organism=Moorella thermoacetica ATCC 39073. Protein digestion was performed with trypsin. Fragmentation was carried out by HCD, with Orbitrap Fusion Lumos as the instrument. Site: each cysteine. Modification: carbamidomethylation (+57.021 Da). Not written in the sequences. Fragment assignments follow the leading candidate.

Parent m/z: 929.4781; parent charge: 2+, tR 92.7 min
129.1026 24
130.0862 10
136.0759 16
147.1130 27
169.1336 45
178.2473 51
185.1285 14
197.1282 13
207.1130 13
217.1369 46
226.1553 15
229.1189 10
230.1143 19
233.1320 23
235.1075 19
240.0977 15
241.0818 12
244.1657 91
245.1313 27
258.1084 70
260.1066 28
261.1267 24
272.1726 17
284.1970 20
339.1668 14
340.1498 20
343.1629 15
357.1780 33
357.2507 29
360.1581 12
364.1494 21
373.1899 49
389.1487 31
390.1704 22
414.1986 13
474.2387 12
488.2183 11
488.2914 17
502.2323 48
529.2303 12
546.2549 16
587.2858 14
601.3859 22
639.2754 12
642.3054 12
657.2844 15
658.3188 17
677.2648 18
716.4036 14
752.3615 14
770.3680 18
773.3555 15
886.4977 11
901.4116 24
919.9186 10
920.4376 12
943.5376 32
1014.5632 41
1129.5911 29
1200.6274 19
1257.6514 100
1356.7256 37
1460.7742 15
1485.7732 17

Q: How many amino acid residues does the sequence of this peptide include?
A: 18 residues long.

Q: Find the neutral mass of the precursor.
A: 1856.942 Da, obtained as 2 × (m/z − 1.00728).

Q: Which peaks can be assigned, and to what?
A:
129.1026  y1-18
130.0862  y1-17
147.1130  y1
217.1369  a2
226.1553  y2-18
229.1189  internal-EV
230.1143  internal-QE-28
240.0977  internal-QE-18
244.1657  y2
245.1313  b2
258.1084  internal-QE
260.1066  internal-MQ
339.1668  internal-QEV-18
343.1629  internal-VGAD
357.1780  internal-QEV
357.2507  y3
360.1581  internal-DLM
373.1899  b3
389.1487  internal-MQE
414.1986  internal-QEVG
474.2387  a4
488.2183  internal-MQEV
488.2914  y4
502.2323  b4
658.3188  b6
716.4036  y6
886.4977  y8
943.5376  y9
1014.5632  y10
1129.5911  y11
1200.6274  y12
1257.6514  y13
1356.7256  y14
1485.7732  y15

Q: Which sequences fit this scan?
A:
  LMQEVGADAGGIDLMLPK (confidence 0.99)

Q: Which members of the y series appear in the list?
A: y1, y2, y3, y4, y6, y8, y9, y10, y11, y12, y13, y14 and y15.

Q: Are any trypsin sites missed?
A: No, none.

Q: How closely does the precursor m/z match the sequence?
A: m/z calculated: 929.4761. Resulting error: +2.2 ppm.

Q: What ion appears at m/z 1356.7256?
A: m/z 1356.7256 corresponds to y14, i.e. the last 14 residues (VGADAGGIDLMLPK), charge 1+.